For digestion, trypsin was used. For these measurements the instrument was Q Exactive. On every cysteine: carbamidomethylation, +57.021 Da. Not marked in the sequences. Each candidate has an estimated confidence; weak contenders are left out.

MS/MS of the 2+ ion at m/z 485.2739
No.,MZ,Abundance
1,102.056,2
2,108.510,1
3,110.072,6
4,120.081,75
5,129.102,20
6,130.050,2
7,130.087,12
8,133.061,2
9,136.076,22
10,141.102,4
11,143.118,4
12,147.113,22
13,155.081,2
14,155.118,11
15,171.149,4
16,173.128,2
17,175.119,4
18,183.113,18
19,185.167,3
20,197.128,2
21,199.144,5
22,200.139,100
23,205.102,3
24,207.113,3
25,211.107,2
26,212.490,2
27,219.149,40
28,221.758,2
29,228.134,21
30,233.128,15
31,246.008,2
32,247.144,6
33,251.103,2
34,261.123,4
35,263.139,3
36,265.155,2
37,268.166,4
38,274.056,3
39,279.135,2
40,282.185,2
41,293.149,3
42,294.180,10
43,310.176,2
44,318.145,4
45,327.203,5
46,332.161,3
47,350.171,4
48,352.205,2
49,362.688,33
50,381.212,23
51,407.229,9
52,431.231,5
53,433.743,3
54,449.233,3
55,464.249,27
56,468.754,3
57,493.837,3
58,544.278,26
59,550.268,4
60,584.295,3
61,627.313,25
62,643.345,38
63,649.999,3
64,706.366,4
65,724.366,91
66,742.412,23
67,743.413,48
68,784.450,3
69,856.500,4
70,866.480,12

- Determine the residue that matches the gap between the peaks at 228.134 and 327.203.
  A gap of 99.069 fits valine (V), residue mass 99.068.

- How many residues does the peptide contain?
  It has 8 residues.

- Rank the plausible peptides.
  * NLVVYSFK - 99%

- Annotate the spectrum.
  {"120.08": "Imm-F", "129.10": "y1-H2O", "130.09": "y1-NH3", "136.08": "Imm-Y", "147.11": "y1", "171.15": "internal VV-CO", "199.14": "internal VV", "200.14": "a2", "211.11": "b2-NH3", "228.13": "b2", "251.10": "internal YS", "263.14": "internal VY", "294.18": "y2", "310.18": "b3-NH3", "327.20": "b3", "332.16": "internal VYS-H2O", "350.17": "internal VYS", "381.21": "y3", "544.28": "y4", "643.35": "y5", "742.41": "y6"}
Probably co-isolated: VFPYGPYK [z=2] - b2 247.14, y3 407.23, y4 464.25, y5 627.31, y6 724.37